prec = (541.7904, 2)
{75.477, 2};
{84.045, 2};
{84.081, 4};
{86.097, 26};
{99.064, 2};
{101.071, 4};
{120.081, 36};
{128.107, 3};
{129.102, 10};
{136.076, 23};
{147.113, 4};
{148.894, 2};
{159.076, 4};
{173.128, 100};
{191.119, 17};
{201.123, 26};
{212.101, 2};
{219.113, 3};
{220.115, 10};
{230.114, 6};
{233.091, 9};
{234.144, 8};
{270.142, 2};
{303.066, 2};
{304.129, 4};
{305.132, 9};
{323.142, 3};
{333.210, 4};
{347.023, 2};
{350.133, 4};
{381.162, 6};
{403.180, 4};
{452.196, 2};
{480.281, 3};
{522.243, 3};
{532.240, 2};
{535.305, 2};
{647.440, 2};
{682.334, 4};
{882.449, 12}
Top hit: TVSLSDFVSK (99%)
Molecular formula: C48H79N11O17
Calculated monoisotopic mass: 1081.5655 Da
Precursor error: +0.7 ppm
Matched intensity: 66%
Bond coverage: 6 of 9
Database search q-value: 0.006
Fragment matches: y1 at 147.113; y2 at 234.144; y3 at 333.210; y4 at 480.281; y6 at 682.334; y8 at 882.449; b2 at 201.123; y1-18 at 129.102; b3-18 at 270.142; a2 at 173.128; int. SDF at 350.133; int. SLSD at 403.180; immonium K-17 at 84.081; immonium L/I at 86.097; immonium F at 120.081

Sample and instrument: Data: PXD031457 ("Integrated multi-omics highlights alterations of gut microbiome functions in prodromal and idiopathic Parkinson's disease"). The sample: organism: human gut metagenome; material: feces; clinical group: idiopathic REM sleep behaviour disorder. Protein digestion was performed with trypsin. Instrument | Q Exactive HF.